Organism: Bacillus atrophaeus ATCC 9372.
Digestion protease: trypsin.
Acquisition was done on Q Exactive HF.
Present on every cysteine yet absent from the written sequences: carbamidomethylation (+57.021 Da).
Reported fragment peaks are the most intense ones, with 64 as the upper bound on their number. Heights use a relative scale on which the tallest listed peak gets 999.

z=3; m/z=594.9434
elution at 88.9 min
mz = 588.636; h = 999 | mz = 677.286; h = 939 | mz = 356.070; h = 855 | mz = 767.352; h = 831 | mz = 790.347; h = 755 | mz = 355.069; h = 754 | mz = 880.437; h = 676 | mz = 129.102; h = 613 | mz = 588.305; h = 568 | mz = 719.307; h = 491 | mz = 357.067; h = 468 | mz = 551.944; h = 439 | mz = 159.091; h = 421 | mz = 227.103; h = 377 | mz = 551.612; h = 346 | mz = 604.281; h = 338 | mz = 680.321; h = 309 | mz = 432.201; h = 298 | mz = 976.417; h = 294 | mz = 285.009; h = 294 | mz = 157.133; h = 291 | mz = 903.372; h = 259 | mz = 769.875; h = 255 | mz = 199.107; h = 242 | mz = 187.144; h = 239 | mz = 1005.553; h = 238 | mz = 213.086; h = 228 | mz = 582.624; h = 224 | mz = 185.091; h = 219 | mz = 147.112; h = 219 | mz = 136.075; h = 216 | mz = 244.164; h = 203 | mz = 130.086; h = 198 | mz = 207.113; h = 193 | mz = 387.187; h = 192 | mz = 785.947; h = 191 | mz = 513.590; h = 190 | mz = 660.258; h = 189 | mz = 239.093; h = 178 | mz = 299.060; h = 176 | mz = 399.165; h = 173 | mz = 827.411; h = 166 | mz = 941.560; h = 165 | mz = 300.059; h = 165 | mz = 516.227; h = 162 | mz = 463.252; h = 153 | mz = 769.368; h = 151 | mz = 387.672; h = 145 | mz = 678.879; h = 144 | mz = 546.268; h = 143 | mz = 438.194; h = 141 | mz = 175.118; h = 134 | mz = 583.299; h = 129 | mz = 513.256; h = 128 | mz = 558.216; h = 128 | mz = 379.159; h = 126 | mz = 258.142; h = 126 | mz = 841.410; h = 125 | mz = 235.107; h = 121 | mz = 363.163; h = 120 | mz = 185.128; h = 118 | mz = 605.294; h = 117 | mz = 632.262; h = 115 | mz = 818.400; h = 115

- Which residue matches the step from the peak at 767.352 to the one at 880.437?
  The spacing of 113.085 matches leucine or isoleucine (L/I), whose residue mass is 113.084.

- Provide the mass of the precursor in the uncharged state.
  Subtract 1.00728 from the m/z and multiply the result by 3: 1781.808 Da.

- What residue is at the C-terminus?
  The residue is lysine (K).

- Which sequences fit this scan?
  * FFHMNPELSFQEEK, probability 0.99

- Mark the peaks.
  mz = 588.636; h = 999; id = none | mz = 677.286; h = 939; id = b5 | mz = 356.070; h = 855; id = none | mz = 767.352; h = 831; id = y6 | mz = 790.347; h = 755; id = none | mz = 355.069; h = 754; id = none | mz = 880.437; h = 676; id = y7 | mz = 129.102; h = 613; id = y1-H2O | mz = 588.305; h = 568; id = none | mz = 719.307; h = 491; id = none | mz = 357.067; h = 468; id = none | mz = 551.944; h = 439; id = none | mz = 159.091; h = 421; id = none | mz = 227.103; h = 377; id = none | mz = 551.612; h = 346; id = none | mz = 604.281; h = 338; id = none | mz = 680.321; h = 309; id = y5 | mz = 432.201; h = 298; id = b3 | mz = 976.417; h = 294; id = none | mz = 285.009; h = 294; id = none | mz = 157.133; h = 291; id = none | mz = 903.372; h = 259; id = b7 | mz = 769.875; h = 255; id = none | mz = 199.107; h = 242; id = none | mz = 187.144; h = 239; id = none | mz = 1005.553; h = 238; id = none | mz = 213.086; h = 228; id = none | mz = 582.624; h = 224; id = none | mz = 185.091; h = 219; id = none | mz = 147.112; h = 219; id = y1 | mz = 136.075; h = 216; id = none | mz = 244.164; h = 203; id = none | mz = 130.086; h = 198; id = y1-NH3 | mz = 207.113; h = 193; id = none | mz = 387.187; h = 192; id = y3-H2O | mz = 785.947; h = 191; id = none | mz = 513.590; h = 190; id = none | mz = 660.258; h = 189; id = b5-NH3 | mz = 239.093; h = 178; id = none | mz = 299.060; h = 176; id = none | mz = 399.165; h = 173; id = none | mz = 827.411; h = 166; id = none | mz = 941.560; h = 165; id = none | mz = 300.059; h = 165; id = none | mz = 516.227; h = 162; id = y4-NH3 | mz = 463.252; h = 153; id = none | mz = 769.368; h = 151; id = none | mz = 387.672; h = 145; id = b6²⁺ | mz = 678.879; h = 144; id = none | mz = 546.268; h = 143; id = none | mz = 438.194; h = 141; id = none | mz = 175.118; h = 134; id = none | mz = 583.299; h = 129; id = none | mz = 513.256; h = 128; id = none | mz = 558.216; h = 128; id = none | mz = 379.159; h = 126; id = b6-NH3²⁺ | mz = 258.142; h = 126; id = y2-H2O | mz = 841.410; h = 125; id = none | mz = 235.107; h = 121; id = none | mz = 363.163; h = 120; id = int. SFQ | mz = 185.128; h = 118; id = none | mz = 605.294; h = 117; id = none | mz = 632.262; h = 115; id = none | mz = 818.400; h = 115; id = none
Probable co-eluting peptide: DPWADWNER (2+), giving 175.118 -> y1, 213.086 -> b2, 399.165 -> b3, 604.281 -> y4, 719.307 -> y5, 790.347 -> y6, 976.417 -> y7